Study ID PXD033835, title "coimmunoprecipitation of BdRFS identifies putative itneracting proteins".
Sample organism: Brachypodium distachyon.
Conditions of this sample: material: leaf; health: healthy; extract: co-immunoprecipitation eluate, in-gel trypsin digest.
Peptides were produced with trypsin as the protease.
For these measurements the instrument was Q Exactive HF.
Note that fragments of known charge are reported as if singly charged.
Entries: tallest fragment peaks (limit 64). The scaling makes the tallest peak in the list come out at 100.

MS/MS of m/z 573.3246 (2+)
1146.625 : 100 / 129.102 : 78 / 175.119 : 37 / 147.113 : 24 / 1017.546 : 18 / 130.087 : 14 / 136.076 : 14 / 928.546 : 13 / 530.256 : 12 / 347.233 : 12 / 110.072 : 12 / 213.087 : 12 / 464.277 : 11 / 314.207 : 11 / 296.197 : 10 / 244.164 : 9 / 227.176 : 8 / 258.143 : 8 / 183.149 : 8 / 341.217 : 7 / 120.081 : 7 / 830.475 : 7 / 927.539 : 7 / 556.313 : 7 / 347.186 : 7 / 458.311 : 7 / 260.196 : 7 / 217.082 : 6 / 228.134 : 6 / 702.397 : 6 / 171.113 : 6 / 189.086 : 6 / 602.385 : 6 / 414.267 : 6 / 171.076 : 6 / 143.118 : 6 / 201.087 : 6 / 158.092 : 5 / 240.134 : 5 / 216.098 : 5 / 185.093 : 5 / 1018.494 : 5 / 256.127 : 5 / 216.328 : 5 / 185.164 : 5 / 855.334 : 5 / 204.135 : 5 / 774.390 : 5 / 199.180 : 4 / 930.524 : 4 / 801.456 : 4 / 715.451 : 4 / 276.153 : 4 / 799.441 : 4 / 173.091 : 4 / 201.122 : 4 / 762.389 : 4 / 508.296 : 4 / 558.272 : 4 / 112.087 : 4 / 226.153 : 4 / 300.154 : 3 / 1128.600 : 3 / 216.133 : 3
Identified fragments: 147.113 y1, 276.153 y2, 347.186 y3, 702.397 y6, 801.456 y7, 930.524 y8, 1017.546 y9, 216.133 b2, 799.441 b7, 129.102 y1-18, 130.087 y1-17, 258.143 y2-18
Sequence: KSEVELIAEK, near certain
Formula: C50H88N12O18; Theoretical neutral mass: 1144.6340 Da; Share of listed intensity explained: 27%; Bond coverage: 7 of 9; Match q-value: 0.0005; Protein's organism: Brachypodium distachyon; Precursor neutral mass: 1144.635 Da